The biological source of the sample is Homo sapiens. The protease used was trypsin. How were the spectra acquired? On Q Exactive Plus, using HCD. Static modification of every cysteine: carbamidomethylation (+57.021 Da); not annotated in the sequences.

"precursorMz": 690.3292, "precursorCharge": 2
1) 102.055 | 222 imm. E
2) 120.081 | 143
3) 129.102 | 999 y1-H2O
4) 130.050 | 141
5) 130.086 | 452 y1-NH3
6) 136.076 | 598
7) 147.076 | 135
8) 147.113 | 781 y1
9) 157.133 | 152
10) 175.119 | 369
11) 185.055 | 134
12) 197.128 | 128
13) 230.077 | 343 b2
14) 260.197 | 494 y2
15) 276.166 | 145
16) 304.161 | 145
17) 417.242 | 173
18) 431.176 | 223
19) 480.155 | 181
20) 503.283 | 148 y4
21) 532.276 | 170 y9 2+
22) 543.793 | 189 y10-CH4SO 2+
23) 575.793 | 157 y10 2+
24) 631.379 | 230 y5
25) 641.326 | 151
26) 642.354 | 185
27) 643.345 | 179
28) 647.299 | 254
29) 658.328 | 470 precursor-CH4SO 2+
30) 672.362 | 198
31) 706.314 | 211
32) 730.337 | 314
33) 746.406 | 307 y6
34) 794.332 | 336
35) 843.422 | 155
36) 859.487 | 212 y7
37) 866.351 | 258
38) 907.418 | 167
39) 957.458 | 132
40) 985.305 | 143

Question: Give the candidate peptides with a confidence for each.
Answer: DNSGM[Oxidation]IDKNELK
Match probability: 99%
Probable second peptide in the scan: GSTDNLM[Oxidation]DDIER (2+, m/z 691.30): y1 175.119, y2 304.161, y3 417.242, y5 647.299, y6 794.332, y7 907.418